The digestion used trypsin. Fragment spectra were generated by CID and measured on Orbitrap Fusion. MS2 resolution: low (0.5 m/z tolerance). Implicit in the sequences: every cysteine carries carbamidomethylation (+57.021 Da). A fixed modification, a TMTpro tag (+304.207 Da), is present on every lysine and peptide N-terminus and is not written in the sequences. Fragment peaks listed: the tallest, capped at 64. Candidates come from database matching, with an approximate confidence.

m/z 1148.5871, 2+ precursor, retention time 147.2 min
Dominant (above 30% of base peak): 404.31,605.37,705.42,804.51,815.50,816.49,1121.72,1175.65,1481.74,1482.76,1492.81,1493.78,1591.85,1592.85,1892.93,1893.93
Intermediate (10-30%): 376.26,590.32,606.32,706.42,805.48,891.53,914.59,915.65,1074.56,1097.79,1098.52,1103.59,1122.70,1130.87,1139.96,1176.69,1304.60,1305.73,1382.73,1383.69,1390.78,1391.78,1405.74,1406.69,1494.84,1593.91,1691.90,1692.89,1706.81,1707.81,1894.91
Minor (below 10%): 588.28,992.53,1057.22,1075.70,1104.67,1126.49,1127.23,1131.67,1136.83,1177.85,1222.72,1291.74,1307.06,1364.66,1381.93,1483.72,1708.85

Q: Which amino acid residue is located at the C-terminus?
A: Arginine, i.e. R.

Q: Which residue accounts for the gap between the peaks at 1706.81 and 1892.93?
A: Peak-to-peak difference 186.12; matches tryptophan (W), residue mass 186.08.

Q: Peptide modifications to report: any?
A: None.

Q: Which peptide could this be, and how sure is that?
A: VWDVSTETCVPLPWFR, probability 0.99

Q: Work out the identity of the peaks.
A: 815.50 -> y6; 705.42 -> b3; 1592.85 -> y13 iso1; 1591.85 -> y13; 1493.78 -> y12 iso1; 1481.74 -> b10; 1492.81 -> y12; 816.49 -> y6 iso1; 1892.93 -> y15; 1482.76 -> b10 iso1; 605.37 -> y4; 1175.65 -> y9; 404.31 -> b1; 804.51 -> b4; 1121.72 -> b7; 706.42 -> b3 iso1; 1176.69 -> y9 iso1; 1692.89 -> b12 iso1; 1691.90 -> b12; 1706.81 -> y14; 1122.70 -> b7 iso1; 1405.74 -> y11; 1103.59 -> b7-H2O; 1139.96 -> parent-H2O++; 1304.60 -> y10; 1382.73 -> b9; 891.53 -> b5; 1305.73 -> y10 iso1; 914.59 -> y7; 1074.56 -> y8; 805.48 -> b4 iso1; 376.26 -> a1; 1383.69 -> b9 iso1; 590.32 -> b2; 606.32 -> y4 iso1; 1222.72 -> b8; 1075.70 -> y8 iso1; 1104.67 -> b7-H2O iso1; 1364.66 -> b9-H2O; 992.53 -> b6

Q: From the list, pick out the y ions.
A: y4, y6, y7, y8, y9, y10, y11, y12, y13, y14 and y15.

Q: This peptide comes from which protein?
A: Aladin (AAAS, Q9NRG9), residues 271 to 286.